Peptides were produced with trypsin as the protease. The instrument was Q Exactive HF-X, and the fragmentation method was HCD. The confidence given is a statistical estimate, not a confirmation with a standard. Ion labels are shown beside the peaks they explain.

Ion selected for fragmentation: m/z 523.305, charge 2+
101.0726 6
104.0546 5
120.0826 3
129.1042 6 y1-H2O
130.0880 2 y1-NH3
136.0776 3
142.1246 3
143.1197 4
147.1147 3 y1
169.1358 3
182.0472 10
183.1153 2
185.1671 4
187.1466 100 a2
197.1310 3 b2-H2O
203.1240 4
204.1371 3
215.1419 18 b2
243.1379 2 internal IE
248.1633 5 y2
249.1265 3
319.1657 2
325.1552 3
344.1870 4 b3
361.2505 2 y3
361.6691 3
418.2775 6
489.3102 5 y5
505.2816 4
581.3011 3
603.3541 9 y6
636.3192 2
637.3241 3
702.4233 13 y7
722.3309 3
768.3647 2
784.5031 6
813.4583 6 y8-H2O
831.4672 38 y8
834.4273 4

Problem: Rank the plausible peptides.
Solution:
* TIEVNAGLTK	0.99

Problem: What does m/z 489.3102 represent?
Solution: The peak at m/z 489.3102 is assigned to y5, which represents the last 5 residues (AGLTK), charge 1+.

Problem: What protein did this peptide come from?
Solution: Uncharacterized protein (CKN69_01245, A0A7Z8D0J4, Carnobacterium divergens), residues 381 to 390.

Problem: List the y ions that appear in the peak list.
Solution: y1, y2, y3, y5, y6, y7 and y8.

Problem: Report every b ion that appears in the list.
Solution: b2 and b3.